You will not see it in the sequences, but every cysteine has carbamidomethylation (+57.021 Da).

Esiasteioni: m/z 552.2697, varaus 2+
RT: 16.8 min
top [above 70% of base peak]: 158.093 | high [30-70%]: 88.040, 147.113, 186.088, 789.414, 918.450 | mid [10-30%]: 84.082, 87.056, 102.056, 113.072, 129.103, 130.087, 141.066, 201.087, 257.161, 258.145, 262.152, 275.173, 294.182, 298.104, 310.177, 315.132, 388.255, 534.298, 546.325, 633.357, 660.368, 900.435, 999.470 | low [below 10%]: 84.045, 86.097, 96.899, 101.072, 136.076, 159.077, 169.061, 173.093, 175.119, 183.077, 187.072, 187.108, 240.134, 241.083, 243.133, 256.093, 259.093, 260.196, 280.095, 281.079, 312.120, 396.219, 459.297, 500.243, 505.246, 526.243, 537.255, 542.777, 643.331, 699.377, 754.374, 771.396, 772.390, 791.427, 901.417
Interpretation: NAEENSAIQK
Confidence: confident, 99%
Error: -0.6 ppm; Bond coverage: 8 of 9; Observed mass: 1102.525 Da; Order taken from the database: N1-A2
Annotation: 84.045 = imm. E-H2O; 84.082 = imm. K-NH3; 86.097 = imm. L/I; 87.056 = a1; 101.072 = imm. Q; 102.056 = imm. E; 129.103 = y1-H2O; 130.087 = y1-NH3; 141.066 = int. SA-H2O; 147.113 = y1; 158.093 = a2; 159.077 = int. SA; 169.061 = b2-NH3; 173.093 = int. AE-CO; 183.077 = int. AE-H2O; 186.088 = b2; 201.087 = int. AE; 241.083 = int. EE-H2O; 257.161 = y2-H2O; 258.145 = y2-NH3; 259.093 = int. EE; 275.173 = y2; 298.104 = b3-NH3; 315.132 = b3; 388.255 = y3; 459.297 = y4; 546.325 = y5; 660.368 = y6; 771.396 = y7-H2O; 772.390 = y7-NH3; 789.414 = y7; 900.435 = y8-H2O; 901.417 = y8-NH3; 918.450 = y8

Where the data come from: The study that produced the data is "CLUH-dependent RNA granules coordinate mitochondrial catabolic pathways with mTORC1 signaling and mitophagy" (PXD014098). Species of origin: Mus musculus. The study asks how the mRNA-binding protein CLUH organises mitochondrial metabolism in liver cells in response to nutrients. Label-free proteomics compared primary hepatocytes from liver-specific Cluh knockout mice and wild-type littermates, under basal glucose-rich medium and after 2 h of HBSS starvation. Proteins were proteolysed with trypsin. Instrument and fragmentation method: Q Exactive, HCD.